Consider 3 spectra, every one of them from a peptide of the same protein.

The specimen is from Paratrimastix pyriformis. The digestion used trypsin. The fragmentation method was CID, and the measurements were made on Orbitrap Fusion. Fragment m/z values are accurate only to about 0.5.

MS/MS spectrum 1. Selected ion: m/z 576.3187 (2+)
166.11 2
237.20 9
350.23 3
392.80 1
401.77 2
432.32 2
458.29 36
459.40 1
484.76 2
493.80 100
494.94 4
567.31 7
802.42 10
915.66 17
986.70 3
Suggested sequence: [+229.1629]-TTPSWIAF [99%]
Identified fragments: 166.11: y(1) | 237.20: y(2) | 350.23: y(3) | 432.32: b(2) | 567.31: precursor-H2O^2 | 802.42: b(5) | 915.66: b(6) | 986.70: b(7)

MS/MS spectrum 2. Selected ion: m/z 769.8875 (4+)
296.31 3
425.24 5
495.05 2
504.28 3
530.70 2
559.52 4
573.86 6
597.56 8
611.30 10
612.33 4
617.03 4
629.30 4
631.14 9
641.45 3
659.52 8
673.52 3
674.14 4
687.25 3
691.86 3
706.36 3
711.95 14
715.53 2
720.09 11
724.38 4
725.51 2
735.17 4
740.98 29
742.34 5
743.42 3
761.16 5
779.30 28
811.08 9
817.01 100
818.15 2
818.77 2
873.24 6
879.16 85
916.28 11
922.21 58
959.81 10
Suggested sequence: EAIEWLDSNQTAEK[+229.1629]DEFEAHQK[+229.1629] [99%]
Identified fragments: 425.24: b(4)-H2O | 504.28: y(2) | 597.56: y(11)^3 | 611.30: b(5)-H2O | 612.33: b(5)-H2O 13C | 629.30: b(5) | 631.14: y(12)^3 | 641.45: y(3) | 711.95: y(14)^3 | 724.38: b(6)-H2O | 740.98: y(15)^3 | 742.34: b(6) | 743.42: b(6) 13C | 779.30: y(16)^3 | 817.01: y(17)^3 | 879.16: y(18)^3 | 922.21: y(19)^3 | 959.81: y(20)^3

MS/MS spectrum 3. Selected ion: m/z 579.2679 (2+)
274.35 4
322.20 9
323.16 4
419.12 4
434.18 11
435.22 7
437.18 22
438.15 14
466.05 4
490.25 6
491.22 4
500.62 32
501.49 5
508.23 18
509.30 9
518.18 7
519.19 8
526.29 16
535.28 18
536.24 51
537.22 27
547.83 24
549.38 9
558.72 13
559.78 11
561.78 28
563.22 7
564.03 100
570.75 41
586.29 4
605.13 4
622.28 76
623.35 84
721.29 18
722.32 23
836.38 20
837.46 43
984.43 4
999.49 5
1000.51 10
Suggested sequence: TGYDVSTC[+57.0215]VR [99%]
Identified fragments: 274.35: y(2) | 322.20: b(3) | 419.12: b(4)-H2O | 434.18: y(3) | 437.18: b(4) | 500.62: y(8)^2 | 508.23: a(5) | 535.28: y(4) | 536.24: b(5) | 570.75: precursor-H2O^2 | 622.28: y(5) | 623.35: b(6) | 721.29: y(6) | 836.38: y(7) | 999.49: y(8)

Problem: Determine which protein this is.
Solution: Luminal-binding protein 4 (PAPYR_3039, A0ABQ8UTB7).

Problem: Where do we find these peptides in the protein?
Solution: TTPSWIAF (167-174), TGYDVSTCVR (380-389), EAIEWLDSNQTAEKDEFEAHQK (706-727).

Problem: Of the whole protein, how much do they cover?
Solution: 5%, that is 40 of 764 residues.